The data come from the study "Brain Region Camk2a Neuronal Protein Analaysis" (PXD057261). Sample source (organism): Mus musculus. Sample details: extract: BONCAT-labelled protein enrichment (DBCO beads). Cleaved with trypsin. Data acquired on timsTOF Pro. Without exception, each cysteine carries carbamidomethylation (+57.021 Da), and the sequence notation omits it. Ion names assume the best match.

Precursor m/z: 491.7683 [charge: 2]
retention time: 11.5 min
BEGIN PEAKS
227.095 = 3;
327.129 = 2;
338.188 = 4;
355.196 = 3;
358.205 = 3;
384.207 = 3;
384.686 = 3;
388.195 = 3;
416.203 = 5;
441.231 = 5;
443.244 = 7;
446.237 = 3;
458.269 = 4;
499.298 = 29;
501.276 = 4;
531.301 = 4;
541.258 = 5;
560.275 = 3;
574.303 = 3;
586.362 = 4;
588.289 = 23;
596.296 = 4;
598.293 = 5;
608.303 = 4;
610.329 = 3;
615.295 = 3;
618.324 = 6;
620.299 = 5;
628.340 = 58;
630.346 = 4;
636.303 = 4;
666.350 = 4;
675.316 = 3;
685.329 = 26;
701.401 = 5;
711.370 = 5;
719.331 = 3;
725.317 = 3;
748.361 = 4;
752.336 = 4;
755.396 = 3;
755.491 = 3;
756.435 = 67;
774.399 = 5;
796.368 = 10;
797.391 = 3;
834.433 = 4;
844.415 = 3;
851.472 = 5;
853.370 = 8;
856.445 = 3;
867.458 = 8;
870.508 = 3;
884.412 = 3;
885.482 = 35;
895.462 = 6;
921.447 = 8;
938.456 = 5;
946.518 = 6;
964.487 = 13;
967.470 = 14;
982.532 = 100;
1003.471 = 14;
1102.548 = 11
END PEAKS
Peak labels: 355.196 b3; 443.244 y8 2+; 499.298 y5; 541.258 b5; 598.293 b6; 610.329 y6-H2O; 628.340 y6; 711.370 b7; 756.435 y7; 867.458 y8-H2O; 885.482 y8; 982.532 precursor
Proposed sequence: PEKEGGLPR (prob. 0.99)
Modifications: none; Chemical formula: C42H71N13O14; Calculated monoisotopic mass: 981.5243 Da; Matched intensity: 53%; Bond coverage: 7 of 8; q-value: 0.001; Cleavage: one end was not made by the enzyme; Stretches of unproven order: P8-R9